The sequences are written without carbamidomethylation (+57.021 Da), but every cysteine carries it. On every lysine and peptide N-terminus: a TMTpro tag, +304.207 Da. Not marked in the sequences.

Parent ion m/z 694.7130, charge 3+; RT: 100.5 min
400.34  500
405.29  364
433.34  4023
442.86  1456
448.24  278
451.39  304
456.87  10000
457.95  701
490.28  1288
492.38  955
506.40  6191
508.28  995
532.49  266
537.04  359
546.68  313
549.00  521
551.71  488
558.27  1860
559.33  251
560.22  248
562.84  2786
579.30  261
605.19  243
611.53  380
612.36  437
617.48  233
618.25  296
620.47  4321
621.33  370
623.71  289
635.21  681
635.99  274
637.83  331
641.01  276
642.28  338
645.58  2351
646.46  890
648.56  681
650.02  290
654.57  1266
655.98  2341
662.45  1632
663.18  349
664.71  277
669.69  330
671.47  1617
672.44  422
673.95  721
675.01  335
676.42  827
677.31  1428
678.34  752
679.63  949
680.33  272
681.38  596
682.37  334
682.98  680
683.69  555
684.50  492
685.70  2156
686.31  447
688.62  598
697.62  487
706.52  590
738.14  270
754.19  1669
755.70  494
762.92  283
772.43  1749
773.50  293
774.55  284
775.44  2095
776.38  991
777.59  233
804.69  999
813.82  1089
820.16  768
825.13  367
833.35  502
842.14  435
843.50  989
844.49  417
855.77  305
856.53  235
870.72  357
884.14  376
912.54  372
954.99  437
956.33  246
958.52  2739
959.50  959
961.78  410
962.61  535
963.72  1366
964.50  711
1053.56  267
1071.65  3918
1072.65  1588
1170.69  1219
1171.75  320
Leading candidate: INNEHVIDATLTGGPAR, almost certain, 99%
Modifications: only the fixed ones
Molecular formula: C83[13C]7H149N25[15N]2O29
Calculated mass: 2081.1190 Da
Mass error: -0.9 ppm
Share of listed intensity explained: 55%
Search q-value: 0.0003
Organism: Homo sapiens
Observed mass: 2081.117 Da
Order not shown by the fragments: I1-E4, G14-R17
Identified fragments: b5++ (456.87) | b6++ (506.40) | b8++ (620.47) | y11+ (1071.65) | b7++ (562.84) | y10+ (958.52) | y13-H2O++ (645.58) | b9++ (655.98) | b4+ (775.44) | y6+ (558.27) | y8+ (772.43) | y7+ (671.47) | y11+ M+1 (1072.65) | y13++ (654.57) | y12+ (1170.69) | b12++ (813.82) | b12-H2O++ (804.69) | b4+ M+1 (776.38) | y9+ (843.50) | y10+ M+1 (959.50) | y4+ (400.34) | y7+ M+1 (672.44) | y9+ M+1 (844.49) | b5+ (912.54) | y12+ M+1 (1171.75) | y8+ M+1 (773.50) | y6+ M+1 (559.33)

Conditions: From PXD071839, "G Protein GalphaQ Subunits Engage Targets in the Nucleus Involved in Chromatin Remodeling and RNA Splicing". Organism(s): Homo sapiens. Recorded for this sample: strain: HEK293A; material: cells; extract: streptavidin pulldown of biotinylated proteins; multiplexed conditions: Galphaq(Q209L)-TurboID, Galphaq(wild type)-TurboID, TurboID-CaaX control. Proteolysis: trypsin. The fragmentation method was CID, and the measurements were made on Orbitrap Fusion. Fragment m/z values are accurate only to about 0.5.